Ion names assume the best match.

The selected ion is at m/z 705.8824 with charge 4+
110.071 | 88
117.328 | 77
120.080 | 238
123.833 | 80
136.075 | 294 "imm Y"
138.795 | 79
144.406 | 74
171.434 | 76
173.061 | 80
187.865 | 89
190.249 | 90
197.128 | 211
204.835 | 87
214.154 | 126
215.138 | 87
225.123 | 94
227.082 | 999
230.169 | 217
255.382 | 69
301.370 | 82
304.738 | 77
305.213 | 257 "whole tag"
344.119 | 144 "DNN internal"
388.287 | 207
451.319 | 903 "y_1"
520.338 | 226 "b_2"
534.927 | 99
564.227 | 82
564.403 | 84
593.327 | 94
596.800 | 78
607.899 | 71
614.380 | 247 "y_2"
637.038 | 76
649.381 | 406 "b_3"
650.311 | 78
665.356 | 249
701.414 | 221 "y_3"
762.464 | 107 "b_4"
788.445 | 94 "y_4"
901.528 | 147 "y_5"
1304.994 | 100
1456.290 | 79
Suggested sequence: SK[TMTpro]ELTTEIDNNIEQISSYK[TMTpro] (90%)
Modifications: a TMTpro tag on K2 and a TMTpro tag on K19; Precursor error: -1.6 ppm; Cleavages seen: 8 of 18; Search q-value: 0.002; Protein match: Keratin, type I cytoskeletal 10 (KRT10, P13645); Protein positions: 344-362; Observed mass: 2819.500 Da

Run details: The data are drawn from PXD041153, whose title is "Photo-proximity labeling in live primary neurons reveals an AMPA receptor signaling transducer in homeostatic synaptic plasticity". Sample origin: Rattus norvegicus. The sample: material: primary neurons. Cleavage enzyme: trypsin. Instrument used: Orbitrap Exploris 480. Processing: isotope clusters collapsed and converted to charge 1; other peaks left as measured.